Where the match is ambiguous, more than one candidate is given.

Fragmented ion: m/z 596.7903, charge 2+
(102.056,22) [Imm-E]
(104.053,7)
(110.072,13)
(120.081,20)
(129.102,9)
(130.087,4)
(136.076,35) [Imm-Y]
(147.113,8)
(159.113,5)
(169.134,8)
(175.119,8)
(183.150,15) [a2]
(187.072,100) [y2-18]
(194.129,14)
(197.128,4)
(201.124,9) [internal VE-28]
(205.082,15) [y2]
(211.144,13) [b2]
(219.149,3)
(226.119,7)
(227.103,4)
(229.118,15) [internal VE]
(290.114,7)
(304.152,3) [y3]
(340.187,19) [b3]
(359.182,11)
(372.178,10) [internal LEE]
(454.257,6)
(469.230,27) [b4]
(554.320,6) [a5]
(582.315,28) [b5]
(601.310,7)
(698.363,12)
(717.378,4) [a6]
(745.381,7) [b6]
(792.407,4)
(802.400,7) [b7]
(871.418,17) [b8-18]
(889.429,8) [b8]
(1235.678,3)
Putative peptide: PLEELYGSVEG
Posterior probability: 99%
PTMs: none
Monoisotopic mass: 1191.5659 Da
Bond coverage: 8 of 10
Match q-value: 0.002
Protein: UPF0342 protein YheA (yheA, O07542)
Protein's organism: Bacillus subtilis

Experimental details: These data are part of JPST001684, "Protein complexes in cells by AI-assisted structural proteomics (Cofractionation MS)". Derived from Bacillus subtilis subsp. subtilis str. 168. Conditions of this sample: strain: 168. Peptides were produced with trypsin as the protease. Tandem mass spectra were obtained on Q Exactive.